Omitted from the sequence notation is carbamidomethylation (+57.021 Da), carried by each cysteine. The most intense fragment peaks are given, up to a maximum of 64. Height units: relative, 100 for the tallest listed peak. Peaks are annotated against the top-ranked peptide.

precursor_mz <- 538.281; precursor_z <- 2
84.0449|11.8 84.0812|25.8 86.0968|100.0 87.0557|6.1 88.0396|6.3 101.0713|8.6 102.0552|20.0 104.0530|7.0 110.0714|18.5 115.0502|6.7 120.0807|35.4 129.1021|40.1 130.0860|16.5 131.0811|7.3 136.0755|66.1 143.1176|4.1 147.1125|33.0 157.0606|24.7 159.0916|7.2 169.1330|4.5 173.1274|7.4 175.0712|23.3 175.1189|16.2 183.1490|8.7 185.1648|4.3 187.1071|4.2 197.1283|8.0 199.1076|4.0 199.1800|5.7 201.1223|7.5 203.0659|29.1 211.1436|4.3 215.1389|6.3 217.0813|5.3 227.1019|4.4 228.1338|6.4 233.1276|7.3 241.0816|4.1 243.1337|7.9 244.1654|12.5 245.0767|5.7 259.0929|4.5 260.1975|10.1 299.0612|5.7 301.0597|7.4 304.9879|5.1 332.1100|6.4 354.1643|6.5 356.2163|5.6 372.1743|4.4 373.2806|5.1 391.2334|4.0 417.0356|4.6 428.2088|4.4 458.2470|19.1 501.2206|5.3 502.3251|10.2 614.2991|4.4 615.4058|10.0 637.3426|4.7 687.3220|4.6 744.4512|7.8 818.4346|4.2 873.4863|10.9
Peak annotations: y1 +K 147.11, y2 +I 260.20, y3 +L 373.28, y4 +E 502.33, y5 +I 615.41, y6 +E 744.45, y7 +E 873.49, b2 +SN[+0.9840] 203.07, b3 +E 332.11, y1-H2O 129.10, y1-NH3 130.09, a2 175.07, int. EEI-H2O 354.16, int. IEL 356.22, int. EEI 372.17, int. EEIE 501.22, immonium E-H2O 84.04, immonium K-NH3 84.08, immonium L/I 86.10, immonium E 102.06
Proposed sequence: SN[+0.9840]EEIELIK (99%)
PTMs: deamidation on N2
Chemical formula: C46H78N10O19
Monoisotopic mass: 1074.5445 Da
Cleavages seen: 7 of 8
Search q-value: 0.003
Precursor neutral mass: 1074.547 Da

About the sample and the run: Enzymatic digestion was performed using trypsin. Note that the data were acquired on Q Exactive HF-X with HCD fragmentation.